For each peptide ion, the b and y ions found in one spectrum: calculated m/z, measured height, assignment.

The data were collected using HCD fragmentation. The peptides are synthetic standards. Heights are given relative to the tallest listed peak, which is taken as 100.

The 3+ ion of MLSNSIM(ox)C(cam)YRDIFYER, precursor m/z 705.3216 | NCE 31
175.119|36(y1) 245.132|32(b2)
304.162|4(y2) 332.164|6(b3)
467.225|5(y3) 499.756|3(y7^2)
581.288|5(y8^2) 614.293|5(y4)
661.303|13(y9^2) 727.377|22(y5)
734.821|21(y10^2) 791.363|14(y11^2)
834.879|23(y12^2) 842.404|7(y6)
891.901|23(y13^2) 935.417|100(y14^2)
991.959|13(y15^2) 1387.580|6(b11)

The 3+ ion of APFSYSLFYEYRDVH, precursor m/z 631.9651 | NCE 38
156.077|100(y1) 169.097|31(b2)
255.145|22(y2) 316.166|5(b3)
345.172|3(y5^2) 370.172|6(y3)
403.198|5(b4) 491.225|5(y7^2)
526.273|7(y4) 564.759|8(y8^2)
621.301|5(y9^2) 664.817|4(y10^2)
689.337|29(y5) 789.865|4(y12^2)
818.379|25(y6) 981.442|46(y7)
1128.511|41(y8) 1241.595|11(y9)
1328.627|17(y10) 1491.690|2(y11)

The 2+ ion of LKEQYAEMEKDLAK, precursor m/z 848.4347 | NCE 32
147.113|40(y1) 218.150|60(y2)
242.186|96(b2) 331.234|63(y3)
371.229|64(b3) 446.261|51(y4)
499.287|26(b4) 574.356|42(y5)
662.351|33(b5) 727.845|28(y12^2)
791.893|84(y13^2) 834.439|38(y7)
963.482|53(y8) 1034.519|100(y9)
1197.582|98(y10) 1325.641|49(y11)
1365.635|41(b11) 1454.683|71(y12)

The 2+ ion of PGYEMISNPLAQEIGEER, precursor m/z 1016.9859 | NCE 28
155.081|6(b2) 175.119|7(y1)
304.162|11(y2) 318.145|13(b3)
433.204|2(y3) 447.187|36(b4)
490.226|27(y4) 578.228|42(b5)
603.310|13(y5) 691.312|32(b6)
732.352|17(y6) 778.344|15(b7)
860.411|19(y7) 892.387|20(b8)
931.448|24(y8) 989.440|3(b9)
1044.532|8(y9) 1102.524|5(b10)
1141.585|100(y10) 1173.561|5(b11)
1255.628|24(y11) 1301.620|3(b12)
1342.660|57(y12) 1430.662|3(b13)
1455.744|16(y13) 1543.746|3(b14)
1586.784|6(y14)

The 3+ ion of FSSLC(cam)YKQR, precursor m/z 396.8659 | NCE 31
175.119|16(y1) 235.108|5(b2)
297.672|3(y4^2) 303.178|19(y2)
322.140|1(b3) 377.687|44(y5^2)
431.272|29(y3) 434.229|29(y6^2)
435.224|2(b4) 477.745|28(y7^2)
521.261|37(y8^2) 594.336|65(y4)
754.366|100(y5) 867.451|20(y6)
954.483|2(y7)

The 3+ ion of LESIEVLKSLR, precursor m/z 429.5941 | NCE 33
175.119|16(y1) 243.134|37(b2)
288.203|6(y2) 308.711|5(y5^2)
330.166|38(b3) 358.245|15(y6^2)
375.235|37(y3) 422.766|40(y7^2)
479.308|22(y8^2) 503.330|59(y4)
522.824|64(y9^2) 587.346|33(y10^2)
616.414|89(y5) 715.482|62(y6)
844.525|100(y7) 957.609|8(y8)
1044.641|2(y9)

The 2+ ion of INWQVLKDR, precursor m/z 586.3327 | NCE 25
175.119|23(y1) 228.134|39(b2)
290.146|13(y2) 379.730|1(y6^2)
414.214|13(b3) 418.241|15(y3)
472.769|100(y7^2) 529.791|91(y8^2)
531.325|35(y4) 542.272|10(b4)
630.393|41(y5) 641.341|10(b5)
754.425|4(b6) 758.452|38(y6)
882.520|1(b7) 944.531|42(y7)
997.547|12(b8) 1058.574|6(y8)

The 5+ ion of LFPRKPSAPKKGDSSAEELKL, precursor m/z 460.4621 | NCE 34
132.102|38(y1) 187.144|4(y3^2)
260.197|100(y2) 261.160|20(b2)
373.281|34(y3) 374.898|4(b10^3)
474.945|4(b13^3) 502.324|28(y4)
503.956|4(b14^3) 532.967|6(b15^3)
556.646|9(b16^3) 561.843|6(b10^2)
631.366|24(y5) 642.409|6(b5)
711.914|5(b13^2) 897.531|8(b8)

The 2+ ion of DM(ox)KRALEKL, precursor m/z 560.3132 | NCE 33
260.197|33(y2) 263.070|5(b2)
389.239|6(y3) 429.282|3(y7^2)
430.718|7(b7^2) 494.766|100(b8^2)
502.324|1(y4) 502.800|30(y8^2)
547.266|2(b4) 573.361|2(y5)
618.303|2(b5) 729.462|3(y6)
731.387|11(b6) 857.557|5(y7)
860.429|30(b7) 988.524|1(b8)

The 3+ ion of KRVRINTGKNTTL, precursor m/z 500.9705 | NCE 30
132.102|40(y1) 233.150|100(y2)
285.203|5(b2) 334.197|9(y3)
527.336|82(b9^2) 584.357|93(b10^2)
608.854|11(y11^2) 633.357|9(y6)
634.881|96(b11^2) 685.405|30(b12^2)

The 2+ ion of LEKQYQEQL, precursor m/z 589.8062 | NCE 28
132.102|20(y1) 243.134|100(b2)
260.160|34(y2) 389.203|9(y3)
395.708|10(b6^2) 460.230|32(b7^2)
468.743|44(y7^2) 499.287|30(b4)
517.262|6(y4) 524.259|32(b8^2)
662.351|39(b5) 790.409|52(b6)
919.452|80(b7) 936.479|75(y7)
1047.510|22(b8) 1065.521|26(y8)

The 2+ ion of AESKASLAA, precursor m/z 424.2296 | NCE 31
161.092|100(y2) 201.087|83(b2)
287.645|4(b6^2) 288.119|4(b3)
416.214|9(b4) 574.283|46(b6)
647.372|53(y7) 687.367|59(b7)
758.404|10(b8) 776.415|5(y8)